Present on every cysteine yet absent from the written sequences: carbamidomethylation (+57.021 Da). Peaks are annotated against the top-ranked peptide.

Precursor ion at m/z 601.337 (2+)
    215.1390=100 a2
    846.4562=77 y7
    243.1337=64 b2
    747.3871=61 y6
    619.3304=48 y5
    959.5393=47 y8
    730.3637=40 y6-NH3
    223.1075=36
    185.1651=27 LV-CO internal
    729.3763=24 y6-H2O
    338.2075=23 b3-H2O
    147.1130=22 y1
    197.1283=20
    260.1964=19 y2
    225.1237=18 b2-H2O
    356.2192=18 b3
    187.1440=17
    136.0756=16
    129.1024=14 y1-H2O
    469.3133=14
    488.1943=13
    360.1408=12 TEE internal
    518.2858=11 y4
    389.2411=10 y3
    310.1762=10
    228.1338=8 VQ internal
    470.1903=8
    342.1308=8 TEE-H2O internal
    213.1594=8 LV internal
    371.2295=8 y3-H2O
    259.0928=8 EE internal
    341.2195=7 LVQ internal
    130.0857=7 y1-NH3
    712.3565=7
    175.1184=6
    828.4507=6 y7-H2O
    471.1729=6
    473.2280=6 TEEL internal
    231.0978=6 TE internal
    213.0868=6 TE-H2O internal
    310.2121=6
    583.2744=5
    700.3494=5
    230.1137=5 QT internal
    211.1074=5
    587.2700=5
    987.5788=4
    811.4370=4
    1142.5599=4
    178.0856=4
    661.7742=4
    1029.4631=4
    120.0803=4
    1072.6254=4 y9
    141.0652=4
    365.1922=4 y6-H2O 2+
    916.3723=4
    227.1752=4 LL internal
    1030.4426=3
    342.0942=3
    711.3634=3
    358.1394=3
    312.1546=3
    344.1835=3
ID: ELLVQTEELK
Probability correct: 0.99
Chemical formula: C53H92N12O19; Calculated mass: 1200.6602 Da; Matched intensity: 76%; Backbone bonds with an ion: 9 of 9; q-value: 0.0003; Order taken from the database: none

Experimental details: Proteins were subjected to digestion with trypsin. Fragmentation was carried out by HCD, with Q Exactive HF as the instrument.